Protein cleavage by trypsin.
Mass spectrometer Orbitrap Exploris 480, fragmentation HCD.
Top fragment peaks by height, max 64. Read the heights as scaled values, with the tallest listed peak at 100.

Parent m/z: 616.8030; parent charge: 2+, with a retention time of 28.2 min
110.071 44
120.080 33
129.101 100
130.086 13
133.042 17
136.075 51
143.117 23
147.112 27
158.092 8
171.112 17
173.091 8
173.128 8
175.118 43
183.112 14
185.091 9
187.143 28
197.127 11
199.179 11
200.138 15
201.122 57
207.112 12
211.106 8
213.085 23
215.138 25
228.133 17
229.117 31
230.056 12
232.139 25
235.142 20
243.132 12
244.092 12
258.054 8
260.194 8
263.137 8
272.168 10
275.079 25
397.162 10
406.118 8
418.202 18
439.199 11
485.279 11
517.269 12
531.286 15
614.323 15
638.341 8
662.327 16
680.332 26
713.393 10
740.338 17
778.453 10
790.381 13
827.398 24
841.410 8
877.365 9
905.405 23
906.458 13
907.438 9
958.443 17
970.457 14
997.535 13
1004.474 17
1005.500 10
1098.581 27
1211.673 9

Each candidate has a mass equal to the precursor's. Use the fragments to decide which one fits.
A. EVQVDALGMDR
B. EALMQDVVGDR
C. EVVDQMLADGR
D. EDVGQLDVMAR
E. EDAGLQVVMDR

The answer is C.

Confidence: 0.99
Peak labels:
- y1-NH3, 158.092
- y1, 175.118
- a2, 201.122
- b2-H2O, 211.106
- b2, 229.117
- y2, 232.139
- int(ADG), 244.092
- y4, 418.202
- y5, 531.286
- y6, 662.327
- y7, 790.381
- y8, 905.405
- y9, 1004.474